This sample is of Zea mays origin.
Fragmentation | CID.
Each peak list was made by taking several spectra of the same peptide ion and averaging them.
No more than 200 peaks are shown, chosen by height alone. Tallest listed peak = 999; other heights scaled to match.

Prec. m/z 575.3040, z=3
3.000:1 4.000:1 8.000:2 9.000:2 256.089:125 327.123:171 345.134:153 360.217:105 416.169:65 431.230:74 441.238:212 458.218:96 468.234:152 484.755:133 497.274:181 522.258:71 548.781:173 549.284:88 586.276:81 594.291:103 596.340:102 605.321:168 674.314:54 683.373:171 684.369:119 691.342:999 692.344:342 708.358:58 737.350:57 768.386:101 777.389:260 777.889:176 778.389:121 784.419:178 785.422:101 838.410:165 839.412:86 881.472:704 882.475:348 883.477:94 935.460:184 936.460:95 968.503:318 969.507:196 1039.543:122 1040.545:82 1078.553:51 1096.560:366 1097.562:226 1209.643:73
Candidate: AVADSALGASPTSVHVGGK
Certainty: firm, 99%
Modified residues: none
Ion assignments: y4 (360.217), y5 +H (497.274), y6 +V (596.340), y7 +S (683.373), y8 +T (784.419), y9 +P (881.472), y9^2 (441.238), y10 +S (968.503), y10^2 (484.755), y11 +A (1039.543), y12 +G (1096.560), y12^2 (548.781), y13 +L (1209.643), y13^2 (605.321), y17^2 (777.389), y12-18 (1078.553), y17-18^2 (768.386), ADSA internal (345.134), PTSVH internal (522.258), y12^2 13C (549.284), y7 13C (684.369), y17^2 13C (777.889), y17^2 13C2 (778.389), y8 13C (785.422), y9 13C (882.475), y9 13C2 (883.477), y10 13C (969.507), y11 13C (1040.545), y12 13C (1097.562)